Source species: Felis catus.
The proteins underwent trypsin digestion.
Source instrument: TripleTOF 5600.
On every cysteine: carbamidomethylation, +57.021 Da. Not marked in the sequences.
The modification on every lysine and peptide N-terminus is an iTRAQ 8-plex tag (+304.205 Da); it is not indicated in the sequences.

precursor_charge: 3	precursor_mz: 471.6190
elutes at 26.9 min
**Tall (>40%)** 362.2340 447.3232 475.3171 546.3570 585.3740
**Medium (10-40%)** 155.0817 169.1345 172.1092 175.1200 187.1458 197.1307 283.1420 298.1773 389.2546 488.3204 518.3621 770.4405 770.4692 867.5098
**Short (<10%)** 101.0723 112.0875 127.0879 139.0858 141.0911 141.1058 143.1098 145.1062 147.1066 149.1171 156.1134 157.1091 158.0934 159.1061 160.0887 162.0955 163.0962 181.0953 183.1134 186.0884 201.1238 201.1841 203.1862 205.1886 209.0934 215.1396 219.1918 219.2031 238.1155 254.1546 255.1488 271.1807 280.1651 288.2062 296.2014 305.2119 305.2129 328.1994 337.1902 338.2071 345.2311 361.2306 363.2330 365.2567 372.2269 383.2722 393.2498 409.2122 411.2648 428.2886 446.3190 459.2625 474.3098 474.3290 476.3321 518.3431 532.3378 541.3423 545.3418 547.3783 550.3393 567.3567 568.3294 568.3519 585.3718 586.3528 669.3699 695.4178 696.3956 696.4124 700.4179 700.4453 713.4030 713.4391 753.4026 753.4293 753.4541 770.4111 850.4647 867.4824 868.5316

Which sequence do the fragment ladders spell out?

Precursor neutral mass is 1411.835 Da (m/z 471.6190, charge state 3+).

y series, read from the C-terminus, starting from water plus a proton (19.018):
y1 175.1200: +156.1022 = R
y2 288.2062: +113.0862 = L/I
y3 389.2546: +101.0484 = T
y4 488.3204: +99.0658 = V
y5 585.3718: +97.0514 = P
y6 713.4391: +128.0673 = Q
y8 867.5098: +154.0707 = perhaps G + P (order unknown)
Difference between MH+ and the last y ion: 545.33 = perhaps L/I + Q, after taking off the terminal +304.21 (order unknown)

The b ions, taken from the N-terminus, build up from a proton (1.007):
b1 362.2340: +361.2267 = G with the terminal +304.21
b2 475.3171: +113.0831 = L/I
b3 546.3570: +71.0399 = A
b5 700.4179: +154.0609 = perhaps G + P (order unknown)

That gives GLA<154.0609>QPVTLR; these steps do not settle the rest. I and L are not distinguished.

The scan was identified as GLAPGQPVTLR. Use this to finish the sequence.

154.0609 Da is PG, whose residues add up to 154.074.
Total: 1411.845 Da calculated, 1411.835 Da from the precursor.

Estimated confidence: confident
Labelled peaks: 101.0723 is Imm-Q, 112.0875 is Imm-R-17, 127.0879 is internal PG-28, 155.0817 is internal PG, 157.1091 is y1-18, 158.0934 is y1-17, 169.1345 is internal PV-28, 175.1200 is y1, 183.1134 is internal VT-18, 186.0884 is internal GQ, 187.1458 is internal TL-28, 197.1307 is internal PV, 201.1238 is internal VT, 215.1396 is internal TL, 271.1807 is y2-17, 280.1651 is internal PVT-18, 283.1420 is internal PGQ, 288.2062 is y2, 298.1773 is internal PVT, 305.2129 is intact tag, 362.2340 is b1, 372.2269 is y3-17, 389.2546 is y3, 411.2648 is internal PVTL, 447.3232 is a2, 475.3171 is b2, 488.3204 is y4, 518.3621 is a3, 546.3570 is b3, 567.3567 is y5-18, 568.3519 is y5-17, 585.3718 is y5, 695.4178 is y6-18, 696.3956 is y6-17, 700.4179 is b5, 713.4391 is y6, 753.4293 is y7-17, 770.4405 is y7, 850.4647 is y8-17, 867.5098 is y8